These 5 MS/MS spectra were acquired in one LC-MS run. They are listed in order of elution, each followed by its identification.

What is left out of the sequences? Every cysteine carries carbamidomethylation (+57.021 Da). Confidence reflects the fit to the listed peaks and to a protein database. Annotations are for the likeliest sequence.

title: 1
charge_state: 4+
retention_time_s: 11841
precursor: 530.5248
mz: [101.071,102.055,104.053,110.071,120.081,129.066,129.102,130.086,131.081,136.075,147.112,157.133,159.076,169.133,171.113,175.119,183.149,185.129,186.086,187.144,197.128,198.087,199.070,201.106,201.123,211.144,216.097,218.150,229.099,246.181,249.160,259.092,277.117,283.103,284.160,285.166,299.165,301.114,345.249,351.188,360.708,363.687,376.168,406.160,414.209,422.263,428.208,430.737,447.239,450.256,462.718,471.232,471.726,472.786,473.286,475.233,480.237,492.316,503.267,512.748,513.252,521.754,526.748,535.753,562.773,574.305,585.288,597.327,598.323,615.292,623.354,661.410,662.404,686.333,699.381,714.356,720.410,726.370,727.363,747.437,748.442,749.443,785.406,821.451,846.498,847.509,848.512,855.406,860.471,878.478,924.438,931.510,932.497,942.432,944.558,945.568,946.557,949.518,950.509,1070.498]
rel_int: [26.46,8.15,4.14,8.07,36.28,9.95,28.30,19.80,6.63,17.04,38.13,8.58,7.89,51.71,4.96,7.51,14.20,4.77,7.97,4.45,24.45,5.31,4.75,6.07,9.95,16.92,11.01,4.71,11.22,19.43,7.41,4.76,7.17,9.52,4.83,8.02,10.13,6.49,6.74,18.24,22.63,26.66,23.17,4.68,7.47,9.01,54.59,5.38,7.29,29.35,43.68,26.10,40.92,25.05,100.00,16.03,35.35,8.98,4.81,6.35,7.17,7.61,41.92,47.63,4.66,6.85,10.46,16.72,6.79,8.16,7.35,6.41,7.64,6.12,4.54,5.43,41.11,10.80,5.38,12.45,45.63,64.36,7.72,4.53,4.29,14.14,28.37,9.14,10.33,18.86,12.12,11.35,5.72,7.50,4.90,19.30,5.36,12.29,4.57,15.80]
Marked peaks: imm(Q) at 101.071; imm(E) at 102.055; imm(M) at 104.053; imm(H) at 110.071; imm(F) at 120.081; internal AG at 129.066; y1-H2O at 129.102; y1-NH3 at 130.086; internal GT-CO at 131.081; y1 at 147.112; internal GT at 159.076; internal VA at 171.113; internal SQ-H2O at 198.087; internal PM-CO at 201.106; internal SQ at 216.097; internal PM at 229.099; y2 at 246.181; internal EE at 259.092; internal FE at 277.117; b5(2+) at 299.165; y3 at 345.249; b3 at 351.188; y6(2+) at 360.708; b6(2+) at 363.687; internal PMF at 376.168; internal FEE at 406.160; b11(3+) at 414.209; a4 at 422.263; b7(2+) at 428.208; y8-H2O(2+) at 430.737; b4 at 450.256; b8-H2O(2+) at 462.718; b8(2+) at 471.726; internal PMFV at 475.233; y4 at 492.316; b9-H2O(2+) at 526.748; b9(2+) at 535.753; internal PMFVV at 574.305; b10(2+) at 585.288; b5 at 597.327; y5 at 623.354; y6 at 720.410; b6 at 726.370; y7 at 821.451; b7 at 855.406; y8-H2O at 860.471; y8 at 878.478; b8-H2O at 924.438; y9-H2O at 931.510; y9-NH3 at 932.497; b8 at 942.432; y9 at 949.518; b9 at 1070.498
Best candidate: RGHVFEESQVAGTPMFVVK as its M+1 isotope
Posterior probability: 90%
Runners-up: -
Chemical formula: C95H148N26O27S; Calculated monoisotopic mass: 2117.0728 Da; Source protein: Elongation factor 2 (EEF2, P13639); Location: 767-785; Species: Homo sapiens

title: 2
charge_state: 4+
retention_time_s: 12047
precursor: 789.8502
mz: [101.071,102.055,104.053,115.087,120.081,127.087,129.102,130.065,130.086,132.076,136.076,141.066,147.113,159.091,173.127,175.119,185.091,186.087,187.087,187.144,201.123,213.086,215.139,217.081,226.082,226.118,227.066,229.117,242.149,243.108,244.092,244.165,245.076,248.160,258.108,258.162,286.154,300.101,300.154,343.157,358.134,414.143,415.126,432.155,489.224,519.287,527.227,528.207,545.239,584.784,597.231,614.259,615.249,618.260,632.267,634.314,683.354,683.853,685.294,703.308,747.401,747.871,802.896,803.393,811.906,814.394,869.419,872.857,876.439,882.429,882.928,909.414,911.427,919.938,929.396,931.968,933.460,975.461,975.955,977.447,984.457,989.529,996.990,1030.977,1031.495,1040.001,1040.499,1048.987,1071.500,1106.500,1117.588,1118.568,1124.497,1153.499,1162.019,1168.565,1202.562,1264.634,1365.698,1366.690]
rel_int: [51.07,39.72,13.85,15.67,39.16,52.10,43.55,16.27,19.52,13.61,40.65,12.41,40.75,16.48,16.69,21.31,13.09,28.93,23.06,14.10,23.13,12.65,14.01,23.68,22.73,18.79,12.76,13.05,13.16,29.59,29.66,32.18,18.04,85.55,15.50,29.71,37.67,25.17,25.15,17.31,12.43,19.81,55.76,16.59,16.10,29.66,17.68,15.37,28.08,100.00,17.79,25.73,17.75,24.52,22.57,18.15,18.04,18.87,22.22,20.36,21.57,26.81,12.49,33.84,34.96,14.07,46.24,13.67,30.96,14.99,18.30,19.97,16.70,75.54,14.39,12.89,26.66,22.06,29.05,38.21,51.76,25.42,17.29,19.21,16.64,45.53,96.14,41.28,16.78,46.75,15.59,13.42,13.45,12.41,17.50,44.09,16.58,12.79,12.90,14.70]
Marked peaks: a1 at 101.071; imm(E) at 102.055; imm(M) at 104.053; imm(F) at 120.081; y1-H2O at 129.102; y1-NH3 at 130.086; y1 at 147.113; internal LS-CO at 173.127; b2 at 186.087; internal LS at 201.123; internal TD at 217.081; internal DE-H2O at 227.066; internal DL at 229.117; internal QL at 242.149; internal NQ at 243.108; internal QD at 244.092; internal DE at 245.076; y2 at 248.160; internal QE at 258.108; b3-NH3 at 300.101; internal NQD at 358.134; b4-H2O at 414.143; b4-NH3 at 415.126; b4 at 432.155; y4 at 519.287; b5-H2O at 527.227; b5-NH3 at 528.207; b5 at 545.239; b6-H2O at 614.259; b6-NH3 at 615.249; b6 at 632.267; y5 at 634.314; y11(2+) at 683.354; y11(2+) iso1 at 683.853; b7-H2O at 685.294; b7 at 703.308; y6 at 747.401; y12(2+) at 747.871; y13-H2O(2+) at 802.896; y13-NH3(2+) at 803.393; y13(2+) at 811.906; y14(2+) at 869.419; y7 at 876.439; y15-NH3(2+) at 911.427; y15(2+) at 919.938; y16-H2O(2+) at 975.461; y16-NH3(2+) at 975.955; y16(2+) at 984.457; y8 at 989.529; y17(2+) at 1048.987; y18(2+) at 1106.500; y9 at 1117.588; y19-NH3(2+) at 1162.019; y10 at 1264.634; y11 at 1365.698; y11 iso1 at 1366.690
Best candidate: QGMDLSANQDEETDQETFQLEIDRDTK
Posterior probability: 99%
Runners-up: -
Chemical formula: C128H202N36O55S; Calculated monoisotopic mass: 3155.3837 Da; Source protein: Fascin (FSCN1, Q16658); Location: 277-303; Species: Homo sapiens

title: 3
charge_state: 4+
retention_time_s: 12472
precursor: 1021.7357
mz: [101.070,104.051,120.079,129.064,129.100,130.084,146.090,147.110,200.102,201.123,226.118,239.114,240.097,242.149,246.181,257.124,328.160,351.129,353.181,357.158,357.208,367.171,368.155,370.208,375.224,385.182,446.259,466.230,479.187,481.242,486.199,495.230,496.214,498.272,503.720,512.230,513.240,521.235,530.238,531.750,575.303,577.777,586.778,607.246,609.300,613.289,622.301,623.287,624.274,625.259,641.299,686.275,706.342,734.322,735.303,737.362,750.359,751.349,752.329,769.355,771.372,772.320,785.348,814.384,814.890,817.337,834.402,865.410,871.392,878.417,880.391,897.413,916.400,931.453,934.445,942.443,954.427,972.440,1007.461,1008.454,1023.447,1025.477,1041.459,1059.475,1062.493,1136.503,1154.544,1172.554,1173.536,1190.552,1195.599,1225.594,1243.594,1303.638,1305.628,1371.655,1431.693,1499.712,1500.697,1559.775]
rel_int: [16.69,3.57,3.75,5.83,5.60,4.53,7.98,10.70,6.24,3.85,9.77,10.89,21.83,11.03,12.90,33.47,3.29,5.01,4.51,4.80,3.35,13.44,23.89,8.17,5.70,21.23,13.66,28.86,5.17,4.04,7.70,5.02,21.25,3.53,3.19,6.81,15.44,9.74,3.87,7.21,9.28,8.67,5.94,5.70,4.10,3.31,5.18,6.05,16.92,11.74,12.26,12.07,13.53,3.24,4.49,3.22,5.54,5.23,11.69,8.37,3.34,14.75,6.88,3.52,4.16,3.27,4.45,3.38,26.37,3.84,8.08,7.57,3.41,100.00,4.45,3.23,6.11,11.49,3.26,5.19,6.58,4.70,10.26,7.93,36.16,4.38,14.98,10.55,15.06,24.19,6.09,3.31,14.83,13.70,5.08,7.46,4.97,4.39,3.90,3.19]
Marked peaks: imm(Q) at 101.070; imm(M) at 104.051; imm(F) at 120.079; y1-H2O at 129.100; y1-NH3 at 130.084; y1 at 147.110; internal AQ at 200.102; internal VT at 201.123; internal PQ at 226.118; b4-NH3(2+) at 240.097; internal QL at 242.149; y2 at 246.181; internal QQ at 257.124; internal AQQ at 328.160; internal QMP at 357.158; y3-H2O at 357.208; b3 at 367.171; internal QQL at 370.208; y3 at 375.224; internal QQQ at 385.182; y4 at 446.259; y8(2+) at 466.230; b4-NH3 at 479.187; internal PQME at 486.199; b4 at 496.214; internal QQQQ at 513.240; b9-H2O(2+) at 521.235; b9(2+) at 530.238; y9(2+) at 531.750; y5 at 575.303; b10-H2O(2+) at 577.777; b10(2+) at 586.778; b5-H2O at 607.246; b11-H2O(2+) at 613.289; b11(2+) at 622.301; b5 at 625.259; internal PQMEAE at 686.275; y6 at 706.342; b13(2+) at 750.359; y13-H2O(2+) at 771.372; b6 at 772.320; b14(2+) at 814.384; b14(2+) iso1 at 814.890; y7 at 834.402; b7 at 871.392; b15(2+) at 878.417; y8 at 931.453; b16(2+) at 942.443; b8-H2O at 954.427; b8 at 972.440; b9-H2O at 1041.459; b9 at 1059.475; y9 at 1062.493; b10-H2O at 1154.544; b10 at 1172.554; y10-NH3 at 1173.536; y10 at 1190.552; b11-H2O at 1225.594; b11 at 1243.594; y11 at 1303.638; b12 at 1371.655; y12 at 1431.693; b13 at 1499.712
Best candidate: TQHEEFVTSLAQQQQQQQQQQQQLQMPQMEAEVK as its M+1 isotope
Posterior probability: 85%
Runners-up: -
Chemical formula: C170H272N52O61S2; Calculated monoisotopic mass: 4081.9222 Da; Source protein: Calcium homeostasis endoplasmic reticulum protein (CHERP, Q8IWX8); Location: 319-352; Species: Homo sapiens

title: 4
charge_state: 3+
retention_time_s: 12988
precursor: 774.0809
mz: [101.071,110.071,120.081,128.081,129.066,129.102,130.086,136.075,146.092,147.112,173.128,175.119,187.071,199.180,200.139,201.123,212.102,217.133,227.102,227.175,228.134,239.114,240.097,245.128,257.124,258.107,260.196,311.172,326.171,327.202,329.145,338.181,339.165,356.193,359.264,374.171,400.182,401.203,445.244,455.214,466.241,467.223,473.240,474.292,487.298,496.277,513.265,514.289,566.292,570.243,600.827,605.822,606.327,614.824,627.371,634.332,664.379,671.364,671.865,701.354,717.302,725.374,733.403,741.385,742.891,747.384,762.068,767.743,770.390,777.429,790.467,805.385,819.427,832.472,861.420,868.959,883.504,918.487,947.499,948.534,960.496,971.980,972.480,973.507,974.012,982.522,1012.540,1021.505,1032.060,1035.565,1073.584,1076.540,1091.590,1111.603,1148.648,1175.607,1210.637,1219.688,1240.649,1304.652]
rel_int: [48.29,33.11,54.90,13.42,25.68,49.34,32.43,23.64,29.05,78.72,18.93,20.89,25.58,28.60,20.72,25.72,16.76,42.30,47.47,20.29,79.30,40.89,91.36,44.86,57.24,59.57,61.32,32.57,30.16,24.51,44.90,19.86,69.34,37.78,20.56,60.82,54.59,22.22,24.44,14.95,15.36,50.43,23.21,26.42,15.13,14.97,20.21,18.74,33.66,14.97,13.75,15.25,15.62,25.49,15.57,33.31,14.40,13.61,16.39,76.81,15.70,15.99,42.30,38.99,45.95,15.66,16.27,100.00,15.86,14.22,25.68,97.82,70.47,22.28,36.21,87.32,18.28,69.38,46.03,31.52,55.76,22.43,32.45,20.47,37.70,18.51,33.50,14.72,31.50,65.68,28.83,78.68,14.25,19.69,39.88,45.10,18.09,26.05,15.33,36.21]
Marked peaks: a1 at 101.071; imm(H) at 110.071; y1-H2O at 129.102; y1-NH3 at 130.086; y1 at 147.112; internal AD at 187.071; internal QV-CO at 200.139; internal QV at 228.134; b2-H2O at 239.114; b2-NH3 at 240.097; b2 at 257.124; internal QE at 258.107; y2 at 260.196; internal VQV at 327.202; b3-H2O at 338.181; b3-NH3 at 339.165; b3 at 356.193; y3 at 359.264; b4-H2O at 466.241; b4-NH3 at 467.223; y4 at 474.292; b5-NH3 at 566.292; y11(2+) at 605.822; y11(2+) iso1 at 606.327; b11-H2O(2+) at 614.824; b6-H2O at 664.379; b12-H2O(2+) at 671.364; b12-H2O(2+) iso1 at 671.865; y13-H2O(2+) at 725.374; y7 at 747.384; precursor-H2O(3+) at 767.743; y15(2+) at 819.427; y8 at 861.420; y16(2+) at 868.959; y17(2+) at 918.487; y9 at 960.496; b18-H2O(2+) at 971.980; b18-NH3(2+) at 972.480; y18-H2O(2+) at 973.507; y18-NH3(2+) at 974.012; y18(2+) at 982.522; b19-H2O(2+) at 1021.505; y19(2+) at 1032.060; y10 at 1073.584; b10-H2O at 1091.590; y11 at 1210.637
Best candidate: QQVQVVGLQEHLVNSADDVIK as its M+1 isotope
Posterior probability: 90%
Runners-up: -
Chemical formula: C100H167N29O34; Calculated monoisotopic mass: 2318.2230 Da; Source protein: Kinesin-like protein KIF2C (KIF2C, Q99661); Location: 427-447; Species: Homo sapiens

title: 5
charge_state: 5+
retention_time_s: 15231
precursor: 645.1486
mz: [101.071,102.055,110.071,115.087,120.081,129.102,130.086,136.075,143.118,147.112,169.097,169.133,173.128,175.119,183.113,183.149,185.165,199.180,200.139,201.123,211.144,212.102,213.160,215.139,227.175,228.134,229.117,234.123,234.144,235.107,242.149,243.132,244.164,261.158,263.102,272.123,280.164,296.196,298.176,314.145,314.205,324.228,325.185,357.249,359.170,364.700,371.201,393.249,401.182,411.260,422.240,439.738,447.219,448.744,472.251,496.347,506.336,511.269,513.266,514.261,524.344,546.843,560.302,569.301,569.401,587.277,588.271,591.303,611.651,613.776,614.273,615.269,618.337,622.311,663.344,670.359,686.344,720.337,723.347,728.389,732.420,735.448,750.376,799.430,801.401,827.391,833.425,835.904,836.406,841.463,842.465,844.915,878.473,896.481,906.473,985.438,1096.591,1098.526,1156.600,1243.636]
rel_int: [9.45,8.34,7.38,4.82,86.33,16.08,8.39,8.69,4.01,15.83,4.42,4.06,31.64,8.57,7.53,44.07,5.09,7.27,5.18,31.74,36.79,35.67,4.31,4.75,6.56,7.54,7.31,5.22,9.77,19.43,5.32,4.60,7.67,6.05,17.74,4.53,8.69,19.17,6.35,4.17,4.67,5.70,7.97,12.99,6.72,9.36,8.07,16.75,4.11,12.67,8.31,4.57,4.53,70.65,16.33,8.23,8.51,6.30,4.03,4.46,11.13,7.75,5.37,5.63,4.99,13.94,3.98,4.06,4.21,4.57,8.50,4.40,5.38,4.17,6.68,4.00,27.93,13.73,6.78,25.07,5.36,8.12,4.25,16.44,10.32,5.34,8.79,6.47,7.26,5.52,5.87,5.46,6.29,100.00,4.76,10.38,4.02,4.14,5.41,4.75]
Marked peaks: imm(E) at 102.055; imm(H) at 110.071; imm(F) at 120.081; y1-H2O at 129.102; y1-NH3 at 130.086; y1 at 147.112; a2 at 173.128; b2-H2O at 183.113; internal LP-CO at 183.149; internal LV-CO at 185.165; internal LN-CO at 200.139; b2 at 201.123; internal LP at 211.144; internal PN at 212.102; internal LV at 213.160; internal LN at 228.134; internal LD at 229.117; y2 at 234.144; internal FS at 235.107; internal SLP-H2O at 280.164; b3-H2O at 296.196; internal SLP at 298.176; b3 at 314.205; internal LPL at 324.228; internal LPN at 325.185; internal PNF at 359.170; y3 at 371.201; b4-H2O at 393.249; b4 at 411.260; internal PLPN at 422.240; y8-H2O(2+) at 439.738; y8(2+) at 448.744; y4 at 472.251; a5 at 496.347; b5-H2O at 506.336; b5 at 524.344; y5 at 587.277; internal PLVDTH at 663.344; y6 at 686.344; b7 at 735.448; y7 at 799.430; b15(2+) at 841.463; y8-H2O at 878.473; y8 at 896.481; y10 at 1096.591; y22(2+) at 1243.636
Best candidate: ISLPLPNFSSLNLRETNLDSLPLVDTHSK as its M+1 isotope
Posterior probability: 90%
Runners-up: -
Chemical formula: C143H234N38O46; Calculated monoisotopic mass: 3219.7139 Da; Source protein: Vimentin (VIM, P08670); Location: 411-439; Species: Homo sapiens

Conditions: Species: Homo sapiens. Sample details: material: cell line; strain: TYKNUCP. Protein digestion was performed with trypsin. The technique used to fragment the peptides was HCD.